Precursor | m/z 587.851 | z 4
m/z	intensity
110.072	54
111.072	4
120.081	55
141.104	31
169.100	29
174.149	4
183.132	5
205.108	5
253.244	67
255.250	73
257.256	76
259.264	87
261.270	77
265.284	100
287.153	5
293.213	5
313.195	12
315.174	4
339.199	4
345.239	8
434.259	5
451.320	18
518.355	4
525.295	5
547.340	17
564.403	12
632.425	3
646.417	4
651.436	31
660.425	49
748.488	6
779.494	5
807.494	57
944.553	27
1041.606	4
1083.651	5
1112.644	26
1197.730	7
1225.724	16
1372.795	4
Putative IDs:
#1 (+304.21)-ELLFHPALFEVPSLK(+304.21) (confidence 0.99)
Formula: C101[13C]14H180N20[15N]4O27
Calculated mass: 2347.3801 Da
Intensity explained: 39%
Backbone bonds with an ion: 13 of 14
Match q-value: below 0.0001
Protein match: Nuclear receptor-binding protein (Nrbp1, A0A8C2LAY6)
Residues: 328-342
Species: Cricetulus griseus
Measured neutral mass: 2347.375 Da
Ion assignments:
110.072	54	immonium H
111.072	4	?
120.081	55	immonium F
141.104	31	?
169.100	29	?
174.149	4	?
183.132	5	?
205.108	5	?
253.244	67	?
255.250	73	?
257.256	76	?
259.264	87	?
261.270	77	?
265.284	100	?
287.153	5	?
293.213	5	?
313.195	12	?
315.174	4	?
339.199	4	?
345.239	8	?
434.259	5	b1
451.320	18	y1
518.355	4	?
525.295	5	?
547.340	17	b2
564.403	12	y2
632.425	3	a3
646.417	4	?
651.436	31	y3
660.425	49	b3
748.488	6	y4
779.494	5	a4
807.494	57	b4
944.553	27	b5
1041.606	4	b6
1083.651	5	?
1112.644	26	b7
1197.730	7	a8
1225.724	16	b8
1372.795	4	b9

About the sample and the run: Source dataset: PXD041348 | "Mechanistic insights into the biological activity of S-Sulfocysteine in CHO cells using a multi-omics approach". The sample was obtained from Cricetulus griseus. Sample details: run type: fraction series; strain: CHO-K1 GS; material: cells; extract: tryptic peptides, high pH reversed-phase fraction; fraction: fraction 4. Digestion was done with trypsin. What were the spectra measured on? timsTOF Pro.